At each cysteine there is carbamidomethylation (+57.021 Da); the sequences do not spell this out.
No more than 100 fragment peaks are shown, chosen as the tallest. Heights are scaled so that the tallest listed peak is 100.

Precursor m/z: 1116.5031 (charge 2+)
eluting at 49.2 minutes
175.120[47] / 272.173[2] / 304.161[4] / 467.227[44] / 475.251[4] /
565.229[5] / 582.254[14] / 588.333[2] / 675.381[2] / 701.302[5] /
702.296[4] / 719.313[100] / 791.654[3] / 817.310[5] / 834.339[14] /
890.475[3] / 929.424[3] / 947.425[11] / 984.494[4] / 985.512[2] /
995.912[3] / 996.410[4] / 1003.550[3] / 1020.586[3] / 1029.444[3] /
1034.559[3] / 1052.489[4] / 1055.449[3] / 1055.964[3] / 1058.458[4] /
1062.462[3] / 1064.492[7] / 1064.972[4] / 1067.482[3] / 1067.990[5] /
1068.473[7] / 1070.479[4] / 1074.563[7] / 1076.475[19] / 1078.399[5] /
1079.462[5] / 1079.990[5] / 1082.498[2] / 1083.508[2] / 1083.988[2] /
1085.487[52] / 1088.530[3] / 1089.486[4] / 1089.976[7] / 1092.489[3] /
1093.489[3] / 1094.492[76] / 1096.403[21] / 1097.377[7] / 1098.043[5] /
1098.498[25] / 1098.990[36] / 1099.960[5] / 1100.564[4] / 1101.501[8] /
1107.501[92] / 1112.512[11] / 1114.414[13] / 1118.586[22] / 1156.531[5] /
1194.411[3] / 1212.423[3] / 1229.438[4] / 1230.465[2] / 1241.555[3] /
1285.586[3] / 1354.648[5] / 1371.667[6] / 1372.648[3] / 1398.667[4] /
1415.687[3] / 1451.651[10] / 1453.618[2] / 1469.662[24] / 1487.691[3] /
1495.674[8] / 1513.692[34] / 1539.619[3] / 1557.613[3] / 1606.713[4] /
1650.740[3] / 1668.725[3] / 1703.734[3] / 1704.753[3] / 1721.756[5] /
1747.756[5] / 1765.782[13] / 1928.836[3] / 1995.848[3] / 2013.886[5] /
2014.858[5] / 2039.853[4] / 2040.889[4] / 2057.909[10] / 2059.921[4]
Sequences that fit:
  KLGFTQSQIDEIDHDYER, carrying a calcium ion in place of two protons (+37.947 Da) at an undetermined site [0.90]
Protein: Receptor-interacting serine/threonine-protein kinase 1 (RIPK1, Q13546); Protein positions: 604-621; Organism: Homo sapiens; Observed mass: 2230.992 Da
Annotation: y1 at 175.120; y2 at 304.161; y3 at 467.227; y4-NH3 at 565.229; y4 at 582.254; b6 at 675.381; y5-H2O at 701.302; y5-NH3 at 702.296; y5 at 719.313; y6-NH3 at 817.310; y6 at 834.339; b8 at 890.475; y7-H2O at 929.424; y7 at 947.425; y16++ at 995.912; y16++ M+1 at 996.410; b9 at 1003.550; b17++ at 1029.444; y8-H2O at 1096.403; y8-NH3 at 1097.377; b10-H2O at 1100.564; precursor-H2O++ at 1107.501; y8 at 1114.414; b10 at 1118.586; y9-NH3 at 1212.423; y9 at 1229.438; b11 at 1285.586; b12 at 1398.667; b13-H2O at 1495.674; b13 at 1513.692; y12-H2O at 1539.619; y12 at 1557.613; b14 at 1650.740; b15-H2O at 1747.756; b15 at 1765.782; b16 at 1928.836; b17-H2O at 2039.853; b17 at 2057.909

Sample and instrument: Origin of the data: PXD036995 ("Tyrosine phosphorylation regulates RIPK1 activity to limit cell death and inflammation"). Derived from Homo sapiens. Recorded for this sample: strain: HEK293T; material: cells; genotype: overexpression of Flag-tagged human RIPK1; treatment: anti-Flag pull-down of Flag-RIPK1; extract: anti-Flag immunoprecipitate, in-gel tryptic digest. Digested with trypsin. MS2 spectra: HCD, acquired on Orbitrap Fusion.